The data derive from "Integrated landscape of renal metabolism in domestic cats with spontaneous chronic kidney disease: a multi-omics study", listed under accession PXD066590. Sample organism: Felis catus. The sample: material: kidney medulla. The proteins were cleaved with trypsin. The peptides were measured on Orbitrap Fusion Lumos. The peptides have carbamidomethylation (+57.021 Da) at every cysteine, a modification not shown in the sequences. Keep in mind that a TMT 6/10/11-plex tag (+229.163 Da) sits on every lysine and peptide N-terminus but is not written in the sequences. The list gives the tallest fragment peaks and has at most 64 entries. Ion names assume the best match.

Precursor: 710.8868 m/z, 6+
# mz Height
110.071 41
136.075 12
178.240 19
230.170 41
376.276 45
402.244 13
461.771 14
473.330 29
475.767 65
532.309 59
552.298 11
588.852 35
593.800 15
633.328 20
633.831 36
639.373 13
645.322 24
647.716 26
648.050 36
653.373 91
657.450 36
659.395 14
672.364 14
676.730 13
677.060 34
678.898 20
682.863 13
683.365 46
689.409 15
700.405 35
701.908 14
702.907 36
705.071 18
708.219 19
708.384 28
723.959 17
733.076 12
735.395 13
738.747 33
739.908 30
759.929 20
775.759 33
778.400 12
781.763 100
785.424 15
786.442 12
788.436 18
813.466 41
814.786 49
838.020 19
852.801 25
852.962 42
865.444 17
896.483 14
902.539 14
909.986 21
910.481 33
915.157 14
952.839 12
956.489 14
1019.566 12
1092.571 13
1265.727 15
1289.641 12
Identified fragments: 723.959 y10++, 838.020 y12++, 902.539 y13++, 647.716 y14+++, 676.730 y15+++, 700.405 y16+++, 738.747 y17+++, 781.763 y18+++, 814.786 y19+++, 852.801 y20+++, 952.839 y23+++, 813.466 b7+, 475.767 b8++, 532.309 b9++, 588.852 b10++, 653.373 b11++, 702.907 b12++, 759.929 b13++, 788.436 b14++, 852.962 b15++, 909.986 b16++, 110.071 Imm-H, 230.170 cleaved tag, 648.050 y14+++ iso1, 910.481 b16++ iso1
Proposed peptide: AGVLAGDHLIEVNGENVEDASHEEVVAKVKSSGGR 99%
Modifications: only the fixed ones
Calculated mass: 4259.2755 Da
Mass error: +0.4 ppm
Intensity explained: 55%
Backbone bonds with an ion: 18 of 34
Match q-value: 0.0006
Protein's organism: Felis catus
Observed mass: 4259.277 Da
Residues the ladder does not order: A1-D7, E24-V25, V26-R35